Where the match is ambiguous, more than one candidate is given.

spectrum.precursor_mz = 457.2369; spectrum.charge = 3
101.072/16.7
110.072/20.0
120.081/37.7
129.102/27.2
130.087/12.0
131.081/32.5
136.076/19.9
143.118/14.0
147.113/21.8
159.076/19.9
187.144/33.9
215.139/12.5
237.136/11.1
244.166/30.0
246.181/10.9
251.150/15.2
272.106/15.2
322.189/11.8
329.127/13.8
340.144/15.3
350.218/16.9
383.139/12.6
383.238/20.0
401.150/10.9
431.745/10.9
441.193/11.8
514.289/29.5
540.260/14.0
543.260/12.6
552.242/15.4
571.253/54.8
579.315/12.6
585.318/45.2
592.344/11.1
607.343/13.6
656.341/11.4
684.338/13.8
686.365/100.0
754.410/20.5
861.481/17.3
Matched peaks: 110.072 Imm-H, 129.102 y1-H2O, 130.087 y1-NH3, 147.113 y1, 187.144 IT-CO internal, 215.139 IT internal, 237.136 HV internal, 246.181 y2, 272.106 b2, 340.144 AMH internal, 383.139 b3-H2O, 383.238 y3, 401.150 b3, 441.193 TAMH internal, 543.260 a5, 571.253 b5, 585.318 y5, 656.341 a6, 684.338 b6, 686.365 y6
Best candidate: C[Pyro-carbamidomethyl]KELGITAMHVK (75%)

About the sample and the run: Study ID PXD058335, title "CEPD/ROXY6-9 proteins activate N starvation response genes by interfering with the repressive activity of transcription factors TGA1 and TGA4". The sample was taken from Arabidopsis thaliana. The sample: strain: Col-0; material: root; treatment: biotin 150 µM, 1 h; extract: streptavidin pull-down of biotinylated proteins. Proteins were proteolysed with trypsin. Run on Q Exactive HF. Where isotope peaks gave a fragment's charge, it was converted to its singly charged m/z.